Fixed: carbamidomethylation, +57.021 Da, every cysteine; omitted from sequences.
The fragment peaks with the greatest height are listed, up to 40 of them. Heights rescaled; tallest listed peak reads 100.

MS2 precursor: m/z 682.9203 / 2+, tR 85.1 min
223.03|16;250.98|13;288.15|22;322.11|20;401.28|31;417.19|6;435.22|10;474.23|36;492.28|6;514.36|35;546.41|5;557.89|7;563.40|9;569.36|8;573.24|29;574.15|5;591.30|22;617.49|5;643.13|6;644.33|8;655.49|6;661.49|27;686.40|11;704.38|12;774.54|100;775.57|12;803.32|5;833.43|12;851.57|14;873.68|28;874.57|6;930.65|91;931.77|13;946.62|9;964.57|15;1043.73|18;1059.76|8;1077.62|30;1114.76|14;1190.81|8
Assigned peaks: 288.15 y2+ +LR; 401.28 y3+ +L; 514.36 y4+ +L; 661.49 y5+ +F; 774.54 y6+ +L; 873.68 y7+ +V; 930.65 y8+ +G; 1043.73 y9+ +L; 1114.76 y10+ +A; 557.89 y10++; 250.98 b2+ +SY; 322.11 b3+ +A; 435.22 b4+ +L; 492.28 b5+ +G; 591.30 b6+ +V; 704.38 b7+ +L; 851.57 b8+ +F; 964.57 b9+ +L; 1077.62 b10+ +L; 1190.81 b11+ +L; 644.33 y5-NH3+; 417.19 b4-H2O+; 474.23 b5-H2O+; 573.24 b6-H2O+; 686.40 b7-H2O+; 833.43 b8-H2O+; 946.62 b9-H2O+; 223.03 a2+; 574.15 b6-H2O+ iso1; 775.57 y6+ iso1; 874.57 y7+ iso1; 931.77 y8+ iso1
Top candidate: SYALGVLFLLLR (prob. 99%)
PTMs: none; Monoisotopic mass: 1363.8228 Da; Mass error: +2.4 ppm; Matched intensity: 93%; Residues the ladder does not order: S1-Y2

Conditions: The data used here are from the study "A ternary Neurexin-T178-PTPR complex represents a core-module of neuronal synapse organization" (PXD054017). The study's record names Mus musculus and Rattus norvegicus. The sample: material: brain membrane fraction; treatment: affinity purification with anti-NRX1-3; method: Orbitrap Elite, CID top10. Proteolysis was carried out with trypsin. Peptides were fragmented with CID. MS2 resolution: low (0.5 m/z tolerance).